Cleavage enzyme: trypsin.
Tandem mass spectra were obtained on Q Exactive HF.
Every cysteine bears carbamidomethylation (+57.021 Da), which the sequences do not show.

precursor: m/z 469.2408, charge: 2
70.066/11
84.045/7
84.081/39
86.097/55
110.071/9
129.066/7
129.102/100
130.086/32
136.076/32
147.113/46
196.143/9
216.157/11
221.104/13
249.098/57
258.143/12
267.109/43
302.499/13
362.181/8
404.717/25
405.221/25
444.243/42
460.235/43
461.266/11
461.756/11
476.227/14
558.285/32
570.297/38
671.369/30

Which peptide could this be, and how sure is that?
EHINPAEK
Chance of being right: 99%

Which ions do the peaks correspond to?
y1-H2O (129.102), b2-H2O (249.098), imm. L/I (86.097), y1 (147.113), b2 (267.109), precursor-H2O++ (460.235), y4 (444.243), imm. K-NH3 (84.081), y1-NH3 (130.086), y5 (558.285), y6 (671.369), y7++ (404.717), y7++ 13C (405.221), b4-H2O (476.227), y2-H2O (258.143), imm. P (70.066), imm. H (110.071), b3-H2O (362.181), imm. E-H2O (84.045)

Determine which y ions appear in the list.
y1, y4, y5, y6 and y7.

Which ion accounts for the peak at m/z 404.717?
Assignment for m/z 404.717: y7++, i.e. the last 7 residues (HINPAEK), charge 2+.

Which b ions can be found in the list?
b2.

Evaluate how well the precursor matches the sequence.
The computed m/z is 469.2405; the error is therefore +0.6 ppm.